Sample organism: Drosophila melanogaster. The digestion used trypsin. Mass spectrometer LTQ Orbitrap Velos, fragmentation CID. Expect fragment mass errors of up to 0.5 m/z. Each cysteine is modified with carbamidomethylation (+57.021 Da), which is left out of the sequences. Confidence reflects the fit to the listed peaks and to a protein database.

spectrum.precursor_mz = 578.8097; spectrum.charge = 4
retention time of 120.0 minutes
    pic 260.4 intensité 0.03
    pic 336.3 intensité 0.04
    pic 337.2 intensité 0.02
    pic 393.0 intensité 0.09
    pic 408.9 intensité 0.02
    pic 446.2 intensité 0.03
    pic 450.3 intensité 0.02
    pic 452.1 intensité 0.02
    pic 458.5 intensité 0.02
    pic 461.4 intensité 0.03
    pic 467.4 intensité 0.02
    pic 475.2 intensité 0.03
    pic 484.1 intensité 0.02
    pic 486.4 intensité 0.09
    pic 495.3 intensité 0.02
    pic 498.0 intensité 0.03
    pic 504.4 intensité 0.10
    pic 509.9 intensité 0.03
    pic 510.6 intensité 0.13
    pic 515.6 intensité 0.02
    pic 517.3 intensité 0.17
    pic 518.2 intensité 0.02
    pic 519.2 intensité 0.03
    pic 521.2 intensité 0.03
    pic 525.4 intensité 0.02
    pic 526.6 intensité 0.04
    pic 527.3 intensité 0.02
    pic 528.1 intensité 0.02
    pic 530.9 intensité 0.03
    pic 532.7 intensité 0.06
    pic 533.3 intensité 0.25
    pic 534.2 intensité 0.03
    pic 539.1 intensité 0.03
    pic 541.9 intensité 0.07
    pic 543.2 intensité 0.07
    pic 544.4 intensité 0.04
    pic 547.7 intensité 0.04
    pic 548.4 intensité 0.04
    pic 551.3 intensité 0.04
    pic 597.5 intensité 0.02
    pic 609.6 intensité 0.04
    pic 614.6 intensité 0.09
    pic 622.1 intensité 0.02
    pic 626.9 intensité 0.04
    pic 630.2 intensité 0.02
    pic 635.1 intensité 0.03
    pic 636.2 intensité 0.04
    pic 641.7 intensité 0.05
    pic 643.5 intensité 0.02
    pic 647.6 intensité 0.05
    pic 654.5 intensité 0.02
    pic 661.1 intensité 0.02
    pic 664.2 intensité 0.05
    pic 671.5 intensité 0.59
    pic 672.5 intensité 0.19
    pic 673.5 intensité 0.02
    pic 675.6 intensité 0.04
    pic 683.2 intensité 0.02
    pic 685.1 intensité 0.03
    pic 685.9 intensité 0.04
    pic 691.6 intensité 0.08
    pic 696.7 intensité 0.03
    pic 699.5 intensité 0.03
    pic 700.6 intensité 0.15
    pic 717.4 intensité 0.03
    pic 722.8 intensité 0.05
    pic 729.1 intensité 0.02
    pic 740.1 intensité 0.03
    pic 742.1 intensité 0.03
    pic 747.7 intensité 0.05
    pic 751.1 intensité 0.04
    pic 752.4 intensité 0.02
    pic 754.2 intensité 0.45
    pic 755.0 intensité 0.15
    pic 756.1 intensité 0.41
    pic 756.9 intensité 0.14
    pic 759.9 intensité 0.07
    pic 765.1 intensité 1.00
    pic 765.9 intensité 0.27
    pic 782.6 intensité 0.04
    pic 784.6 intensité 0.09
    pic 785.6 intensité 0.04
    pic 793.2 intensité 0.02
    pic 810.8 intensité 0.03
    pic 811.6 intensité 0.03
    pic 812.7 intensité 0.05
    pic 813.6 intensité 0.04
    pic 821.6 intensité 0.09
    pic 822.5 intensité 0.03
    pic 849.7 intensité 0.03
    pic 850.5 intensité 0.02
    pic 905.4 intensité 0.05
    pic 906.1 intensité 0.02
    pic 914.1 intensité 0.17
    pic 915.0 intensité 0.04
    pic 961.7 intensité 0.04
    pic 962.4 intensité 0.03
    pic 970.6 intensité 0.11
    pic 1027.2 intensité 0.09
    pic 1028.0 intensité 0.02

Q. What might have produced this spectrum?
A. QEHIDNEKYIEELGQLLIK
Confidence in the match: confident, 99%
Alternative assignments: none

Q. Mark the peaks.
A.
m/z 393.0: y7^2
m/z 486.4: y4
m/z 510.6: b12^3
m/z 614.6: y5
m/z 671.5: y6
m/z 672.5: y6 M+1
m/z 691.6: b11-H2O^2
m/z 700.6: b11^2
m/z 756.1: b12-H2O^2
m/z 765.1: b12^2
m/z 784.6: y7
m/z 785.6: y7 M+1
m/z 821.6: b13^2
m/z 914.1: b15^2
m/z 970.6: b16^2
m/z 1027.2: b17^2

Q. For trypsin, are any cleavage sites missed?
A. Cleavage was missed after K8, for a total of 1.